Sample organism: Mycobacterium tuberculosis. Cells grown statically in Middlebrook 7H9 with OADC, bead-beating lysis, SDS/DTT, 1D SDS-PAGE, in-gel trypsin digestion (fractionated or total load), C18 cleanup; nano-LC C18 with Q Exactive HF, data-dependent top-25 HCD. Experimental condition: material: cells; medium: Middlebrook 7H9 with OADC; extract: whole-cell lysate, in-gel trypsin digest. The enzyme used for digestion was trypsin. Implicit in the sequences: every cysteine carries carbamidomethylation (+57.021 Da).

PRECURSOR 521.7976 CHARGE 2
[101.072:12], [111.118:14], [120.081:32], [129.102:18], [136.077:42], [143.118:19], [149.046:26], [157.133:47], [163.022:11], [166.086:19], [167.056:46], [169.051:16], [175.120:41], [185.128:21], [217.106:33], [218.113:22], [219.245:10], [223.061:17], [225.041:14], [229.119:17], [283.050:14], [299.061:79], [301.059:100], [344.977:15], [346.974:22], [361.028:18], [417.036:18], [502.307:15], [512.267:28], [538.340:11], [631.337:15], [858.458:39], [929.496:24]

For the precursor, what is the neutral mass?
1041.581 Da. Working: subtract the proton mass 1.00728 from the m/z, then multiply by 2.

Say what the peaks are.
- y1 +R, 175.12
- y4 +EVV, 502.31
- y5 +E, 631.34
- y8 +GGI, 858.46
- y9 +A, 929.50
- b2 +LA, 185.13
- a2, 157.13

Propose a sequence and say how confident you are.
LAGGIEEVVR 99%